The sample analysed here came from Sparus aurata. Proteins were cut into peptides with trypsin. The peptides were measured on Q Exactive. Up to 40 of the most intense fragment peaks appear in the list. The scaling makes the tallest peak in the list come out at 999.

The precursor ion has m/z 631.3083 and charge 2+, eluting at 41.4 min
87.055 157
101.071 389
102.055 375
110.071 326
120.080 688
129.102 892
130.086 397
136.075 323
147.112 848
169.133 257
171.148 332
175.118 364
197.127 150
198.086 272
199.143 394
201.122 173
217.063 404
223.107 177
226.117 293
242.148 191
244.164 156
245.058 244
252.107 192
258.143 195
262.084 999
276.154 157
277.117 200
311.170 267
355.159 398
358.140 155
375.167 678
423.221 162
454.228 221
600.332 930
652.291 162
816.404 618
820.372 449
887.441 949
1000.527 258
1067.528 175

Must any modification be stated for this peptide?
Modified: yes (oxidation on M1).

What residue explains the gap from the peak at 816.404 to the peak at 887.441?
The gap equals 71.037 and corresponds to alanine (A), which has a residue mass of 71.037.

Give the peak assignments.
87.055 -> imm N, 101.071 -> imm Q, 102.055 -> imm E, 129.102 -> y1-H2O, 130.086 -> y1-NH3, 147.112 -> y1, 198.086 -> b2-CH4SO, 226.117 -> internal PQ, 245.058 -> b2-NH3, 262.084 -> b2, 311.170 -> b3-CH4SO, 355.159 -> internal EPQ, 358.140 -> b3-NH3, 375.167 -> b3, 454.228 -> internal PQEV, 600.332 -> y5, 816.404 -> y7, 887.441 -> y8, 1000.527 -> y9

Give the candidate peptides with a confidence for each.
#1 M[Oxidation]NLASEPQEVK [95%]